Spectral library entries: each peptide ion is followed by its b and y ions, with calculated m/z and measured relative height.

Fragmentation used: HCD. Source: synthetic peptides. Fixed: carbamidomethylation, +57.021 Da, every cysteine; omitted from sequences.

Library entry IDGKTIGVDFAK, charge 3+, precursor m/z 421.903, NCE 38
147.113 86 y1+
183.113 24 y3++
218.150 88 y2+
229.118 12 b2+
258.145 3 b5++
286.140 3 b3+
365.218 91 y3+
414.235 4 b4+
450.245 1 b9++
480.245 70 y4+
489.785 2 y9++
515.282 17 b5+
559.298 2 b11++
579.314 15 y5+
636.335 100 y6+
749.419 43 y7+
850.467 50 y8+

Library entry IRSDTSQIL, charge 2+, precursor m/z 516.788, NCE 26
132.102 10 y1+
245.186 14 y2+
330.669 2 b6++
394.698 13 b7++
451.241 6 b8++
472.251 1 b4+
573.299 5 b5+
660.331 7 b6+
788.390 100 b7+
901.474 18 b8+

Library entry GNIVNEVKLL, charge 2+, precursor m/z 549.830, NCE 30
132.102 17 y1+
172.072 100 b2+
245.186 25 y2+
285.156 88 b3+
373.281 48 y3+
384.224 13 b4+
407.755 2 y7++
464.297 3 y8++
472.349 25 y4+
498.267 3 b5+
601.392 11 y5+
627.310 8 b6+
715.435 79 y6+
726.378 14 b7+
814.503 65 y7+
854.473 3 b8+
927.587 10 y8+
967.557 14 b9+

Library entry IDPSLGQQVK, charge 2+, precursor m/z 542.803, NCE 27
147.113 1 y1+
229.118 8 b2+
280.164 1 y5++
428.748 100 y8++
486.261 4 y9++
559.320 8 y5+
672.404 5 y6+
759.436 7 y7+
856.489 17 y8+
971.516 2 y9+

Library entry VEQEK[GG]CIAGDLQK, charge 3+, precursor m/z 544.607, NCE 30
147.113 17 y1+
229.118 47 b2+
275.171 15 y2+
316.174 3 y6++
357.177 20 b3+
364.682 6 b5++
372.716 1 y7++
388.255 20 y3+
444.698 2 b6++
452.731 2 y8++
486.219 10 b4+
501.240 9 b7++
503.282 7 y4+
560.304 60 y5+
573.800 5 y9++
631.341 100 y6+
638.322 5 y10++
702.351 4 y11++
728.357 7 b5+
744.425 21 y7+
888.388 8 b6+
904.456 11 y8+
1001.472 1 b7+
1146.594 1 y9+

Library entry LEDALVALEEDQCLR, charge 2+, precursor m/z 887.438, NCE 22
175.119 12 y1+
243.134 4 b2+
288.203 8 y2+
358.161 8 b3+
429.198 21 b4+
448.234 11 y3+
542.282 35 b5+
576.292 10 y4+
641.350 52 b6+
673.343 1 y11++
691.319 20 y5+
712.388 36 b7+
766.375 2 y13++
820.362 36 y6+
825.472 29 b8+
949.404 70 y7+
954.514 15 b9+
1062.488 57 y8+
1083.557 7 b10+
1133.526 100 y9+
1198.584 4 b11+
1232.594 46 y10+
1326.642 4 b12+
1345.678 9 y11+
1416.715 2 y12+
1486.673 2 b13+
1531.742 2 y13+
1599.757 3 b14+

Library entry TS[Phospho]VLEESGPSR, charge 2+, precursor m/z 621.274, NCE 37
175.119 8 y1+
252.132 5 y5++
262.151 1 y2+
269.053 4 b2+
359.204 6 y3+
368.122 3 b3+
416.225 21 y4+
503.257 48 y5+
632.300 61 y6+
761.342 100 y7+
874.427 83 y8+
973.495 8 y9+

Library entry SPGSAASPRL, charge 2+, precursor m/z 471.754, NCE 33
185.092 21 b2+
242.114 21 b3+
329.146 9 b4+
385.256 8 y3+
400.183 2 b5+
406.206 3 b9++
428.238 38 y9++
472.288 38 y4+
543.325 46 y5+
614.362 40 y6+
701.394 38 y7+
758.416 100 y8+
855.468 5 y9+

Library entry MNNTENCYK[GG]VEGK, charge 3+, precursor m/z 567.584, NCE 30
147.113 17 y1+
204.134 100 y2+
246.091 44 b2+
333.177 66 y3+
337.695 7 y5++
360.134 10 b3+
419.227 8 y6++
432.245 88 y4+
461.181 9 b4+
499.242 18 y7++
556.264 15 y8++
590.224 10 b5+
620.785 7 y9++
671.309 26 y10++
674.383 82 y5+
704.267 9 b6+
728.330 26 y11++
785.352 22 y12++
837.446 55 y6+
864.297 7 b7+
997.477 25 y7+
1111.520 35 y8+
1240.563 17 y9+
1341.610 7 y10+

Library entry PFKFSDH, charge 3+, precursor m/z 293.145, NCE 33
156.077 100 y1+
245.128 8 b2+
271.104 31 y2+
304.166 3 b5++
317.153 2 y5++
358.136 29 y3+
505.204 25 y4+
633.299 4 y5+

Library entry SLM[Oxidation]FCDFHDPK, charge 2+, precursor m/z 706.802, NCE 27
147.113 5 y1+
201.123 9 b2+
244.166 100 y2+
348.159 10 b3+
359.193 6 y3+
495.227 2 b4+
496.251 5 y4+
606.744 22 y9++
643.320 7 y5+
663.286 4 y10++
758.347 6 y6+
770.285 2 b6+
917.353 1 b7+
918.377 13 y7+
1054.412 4 b8+
1065.446 25 y8+
1169.439 47 b9+
1212.481 7 y9+

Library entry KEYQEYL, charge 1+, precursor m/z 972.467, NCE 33
132.102 30 y1+
258.145 57 b2+
295.165 60 y2+
549.267 57 b4+
678.309 87 b5+
841.373 100 b6+

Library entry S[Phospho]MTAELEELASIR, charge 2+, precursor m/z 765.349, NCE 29
175.119 20 y1+
288.203 7 y2+
299.046 14 b2+
375.235 33 y3+
400.094 26 b3+
446.272 21 y4+
559.356 19 y5+
600.174 9 b5+
688.399 38 y6+
817.441 78 y7+
930.525 100 y8+
1059.568 80 y9+
1130.605 51 y10+
1231.653 22 y11+